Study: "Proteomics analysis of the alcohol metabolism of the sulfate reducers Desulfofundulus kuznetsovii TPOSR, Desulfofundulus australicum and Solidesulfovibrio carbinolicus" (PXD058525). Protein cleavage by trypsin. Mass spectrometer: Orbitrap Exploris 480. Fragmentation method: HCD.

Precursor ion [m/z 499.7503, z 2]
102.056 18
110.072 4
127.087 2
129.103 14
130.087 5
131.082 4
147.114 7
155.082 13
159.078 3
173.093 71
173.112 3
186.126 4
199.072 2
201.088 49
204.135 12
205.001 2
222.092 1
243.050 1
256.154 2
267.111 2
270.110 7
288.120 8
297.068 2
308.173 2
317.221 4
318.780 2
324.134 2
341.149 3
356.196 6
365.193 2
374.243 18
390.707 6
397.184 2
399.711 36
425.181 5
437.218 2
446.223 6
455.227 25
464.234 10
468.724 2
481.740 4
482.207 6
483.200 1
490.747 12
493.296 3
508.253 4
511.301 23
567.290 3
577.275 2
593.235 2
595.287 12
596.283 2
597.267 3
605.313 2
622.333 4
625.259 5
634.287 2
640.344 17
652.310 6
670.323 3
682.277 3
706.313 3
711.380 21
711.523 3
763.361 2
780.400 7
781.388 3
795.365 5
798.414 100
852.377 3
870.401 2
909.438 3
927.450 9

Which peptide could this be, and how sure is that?
AESAEHGLGK, 0.99

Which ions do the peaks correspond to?
102.056 imm(E)
110.072 imm(H)
129.103 y1-H2O
130.087 y1-NH3
131.082 int(SA-CO)
147.114 y1
159.078 int(SA)
173.093 a2
186.126 y2-H2O
201.088 b2
204.135 y2
256.154 y5^2
267.111 int(EH)
270.110 b3-H2O
288.120 b3
308.173 int(HGL)
317.221 y3
324.134 int(EHG)
341.149 b4-H2O
356.196 y7^2
365.193 int(HGLG)
374.243 y4
390.707 y8-H2O^2
399.711 y8^2
425.181 int(SAEH)
437.218 int(EHGL)
455.227 y9-H2O^2
464.234 y9^2
490.747 precursor-H2O^2
511.301 y5
597.267 a6
622.333 y6-H2O
625.259 b6
640.344 y6
682.277 b7
711.380 y7
780.400 y8-H2O
781.388 y8-NH3
795.365 b8
798.414 y8
909.438 y9-H2O
927.450 y9

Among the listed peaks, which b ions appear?
b2, b3, b6, b7 and b8.

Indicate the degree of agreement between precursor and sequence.
A theoretical m/z of 499.7487 puts the error at +3.2 ppm.

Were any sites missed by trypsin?
Count: 0.